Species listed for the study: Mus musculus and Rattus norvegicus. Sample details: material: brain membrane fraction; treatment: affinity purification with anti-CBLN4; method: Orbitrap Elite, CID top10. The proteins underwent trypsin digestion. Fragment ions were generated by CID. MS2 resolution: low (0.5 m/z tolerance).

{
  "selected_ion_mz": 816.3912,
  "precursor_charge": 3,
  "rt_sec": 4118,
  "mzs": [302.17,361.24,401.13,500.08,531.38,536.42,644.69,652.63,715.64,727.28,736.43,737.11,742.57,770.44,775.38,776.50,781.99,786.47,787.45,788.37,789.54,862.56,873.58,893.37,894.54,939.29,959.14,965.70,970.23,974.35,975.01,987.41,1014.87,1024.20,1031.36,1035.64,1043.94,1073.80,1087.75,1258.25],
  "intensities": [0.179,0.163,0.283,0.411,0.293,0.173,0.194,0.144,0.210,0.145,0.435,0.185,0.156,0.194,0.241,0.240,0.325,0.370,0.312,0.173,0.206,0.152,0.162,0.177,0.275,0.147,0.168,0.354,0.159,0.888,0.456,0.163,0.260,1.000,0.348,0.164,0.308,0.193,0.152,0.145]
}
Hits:
1) (+27.99)-C(+57.02)LVVC(+57.02)DSNPTSDPTGTALGISVR	0.90
PTMs: formylation on the N-terminus, carbamidomethylation on C1 and carbamidomethylation on C5
Calculated monoisotopic mass: 2446.1468 Da
Backbone bonds with an ion: 15 of 22
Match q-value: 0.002
Order not shown by the fragments: C1-L2, P9-D12, P13-T14, G15-T16, V22-R23
Assigned peaks:
* 361.24 = y3+
* 531.38 = y5+
* 644.69 = y6+
* 715.64 = y7+
* 873.58 = y9+
* 536.42 = y11++
* 736.43 = y15++
* 894.54 = y18++
* 1024.20 = y20++
* 1073.80 = y21++
* 302.17 = b2+
* 401.13 = b3+
* 500.08 = b4+
* 775.38 = b6+
* 862.56 = b7+
* 959.14 = b18++
* 987.41 = b19++
* 1043.94 = b20++
* 1087.75 = b21++
* 965.70 = y19-H2O++
* 893.37 = b17-H2O++
* 974.35 = y19++ or y10+